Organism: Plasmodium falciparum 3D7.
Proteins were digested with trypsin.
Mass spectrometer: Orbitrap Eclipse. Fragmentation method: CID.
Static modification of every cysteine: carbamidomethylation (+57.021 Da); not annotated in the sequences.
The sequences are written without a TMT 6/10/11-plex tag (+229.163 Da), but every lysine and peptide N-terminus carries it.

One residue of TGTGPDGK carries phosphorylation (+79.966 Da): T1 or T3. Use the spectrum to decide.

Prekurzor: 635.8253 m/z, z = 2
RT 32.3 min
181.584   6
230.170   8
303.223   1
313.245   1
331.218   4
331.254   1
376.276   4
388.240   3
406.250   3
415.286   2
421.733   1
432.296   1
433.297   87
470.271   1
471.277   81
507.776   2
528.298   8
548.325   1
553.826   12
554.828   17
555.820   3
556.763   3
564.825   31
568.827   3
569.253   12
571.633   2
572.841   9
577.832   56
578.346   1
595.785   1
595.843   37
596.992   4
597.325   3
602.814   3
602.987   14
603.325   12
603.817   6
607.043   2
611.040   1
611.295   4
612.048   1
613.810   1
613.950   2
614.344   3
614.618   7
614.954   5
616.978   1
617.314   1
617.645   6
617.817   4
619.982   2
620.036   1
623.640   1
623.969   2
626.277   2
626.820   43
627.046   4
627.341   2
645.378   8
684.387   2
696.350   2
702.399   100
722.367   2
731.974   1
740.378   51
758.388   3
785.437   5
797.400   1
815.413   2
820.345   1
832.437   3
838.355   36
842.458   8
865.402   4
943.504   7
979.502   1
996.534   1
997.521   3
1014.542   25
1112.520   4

Supporting ion data: b1 at 331.218 and b2 at 388.240. Fit: T3, not T1. The site is T3, that is, TGT[Phospho]GPDGK.

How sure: almost certain
Matched peaks: 230.170 cleaved tag, 303.223 a1, 331.218 b1, 376.276 y1, 388.240 b2, 415.286 y2-H2O, 421.733 y7-H3PO4(2+), 433.297 y2, 471.277 b3-H3PO4, 528.298 b4-H3PO4, 548.325 y3, 569.253 b3, 626.277 b4, 626.820 prec-H2O(2+), 645.378 y4, 684.387 y5-H2O, 702.399 y5, 740.378 b6-H3PO4, 785.437 y6-H3PO4, 797.400 b7-H3PO4, 820.345 b6-H2O, 838.355 b6, 842.458 y7-H3PO4, 865.402 y6-H2O